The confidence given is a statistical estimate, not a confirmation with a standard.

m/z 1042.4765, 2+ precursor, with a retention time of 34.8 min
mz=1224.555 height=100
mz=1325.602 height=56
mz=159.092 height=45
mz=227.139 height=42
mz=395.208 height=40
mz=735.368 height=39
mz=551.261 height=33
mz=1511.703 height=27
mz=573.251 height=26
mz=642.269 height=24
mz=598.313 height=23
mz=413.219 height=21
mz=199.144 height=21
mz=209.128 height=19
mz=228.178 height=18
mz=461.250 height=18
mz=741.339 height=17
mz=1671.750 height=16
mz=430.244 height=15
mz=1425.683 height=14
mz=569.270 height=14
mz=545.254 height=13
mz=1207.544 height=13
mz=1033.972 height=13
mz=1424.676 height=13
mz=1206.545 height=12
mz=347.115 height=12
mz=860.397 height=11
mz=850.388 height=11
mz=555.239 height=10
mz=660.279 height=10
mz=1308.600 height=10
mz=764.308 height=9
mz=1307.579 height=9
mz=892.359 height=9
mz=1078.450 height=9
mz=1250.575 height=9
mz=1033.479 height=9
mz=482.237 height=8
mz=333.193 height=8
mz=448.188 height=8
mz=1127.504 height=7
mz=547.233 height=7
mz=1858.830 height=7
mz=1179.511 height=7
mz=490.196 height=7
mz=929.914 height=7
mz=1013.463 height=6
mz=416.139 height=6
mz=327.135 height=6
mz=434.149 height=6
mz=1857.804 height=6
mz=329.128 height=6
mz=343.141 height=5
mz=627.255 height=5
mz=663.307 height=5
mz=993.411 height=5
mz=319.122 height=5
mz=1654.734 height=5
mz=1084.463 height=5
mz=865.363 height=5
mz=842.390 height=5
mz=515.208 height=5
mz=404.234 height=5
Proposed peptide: (+26)-ISWC(cam)SVTPNYDHHGAWK, probable
Modifications: an acetaldehyde adduct on the N-terminus and carbamidomethylation on C4 | Error: +0.7 ppm | Intensity explained: 80% | Cleavages seen: 14 of 16 | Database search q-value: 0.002 | Stretches of unproven order: I1-S2, W16-K17
Assigned peaks: 159.092 W immonium | 199.144 a2 | 209.128 b2-H2O | 227.139 b2 | 319.122 internal-WC(cam)-CO | 333.193 y2 | 347.115 internal-WC(cam) | 395.208 b3-H2O | 404.234 y3 | 413.219 b3 | 416.139 internal-SWC(cam)-H2O | 434.149 internal-SWC(cam) | 448.188 internal-C(cam)SVT | 461.250 y4 | 490.196 internal-PNYD | 545.254 a4 | 555.239 b4-H2O | 573.251 b4 | 598.313 y5 | 627.255 internal-PNYDH | 642.269 b5-H2O | 660.279 b5 | 663.307 y11^2 | 735.368 y6 | 741.339 b6-H2O | 764.308 internal-PNYDHH | 842.390 b7-H2O | 850.388 y7 | 860.397 b7 | 1013.463 y8 | 1033.479 precursor-H2O^2 | 1033.972 precursor-NH3^2 | 1127.504 y9 | 1206.545 y10-H2O | 1207.544 y10-NH3 | 1224.555 y10 | 1307.579 y11-H2O | 1325.602 y11 | 1424.676 y12 | 1425.683 y12 13C | 1511.703 y13 | 1654.734 y14-NH3 | 1671.750 y14 | 1857.804 y15

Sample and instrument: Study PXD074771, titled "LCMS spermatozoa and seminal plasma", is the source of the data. The sample comes from Equus caballus. Ejaculates separated into seminal plasma and sperm pellet; proteins digested and analysed by Vanquish nanoLC with Orbitrap Exploris 240 in DDA mode; Sequest HT search against horse UniProt proteome, 1% FDR. Experimental condition: material: spermatozoa (semen pellet). The protein sample was treated with trypsin for digestion. Fragmentation by HCD.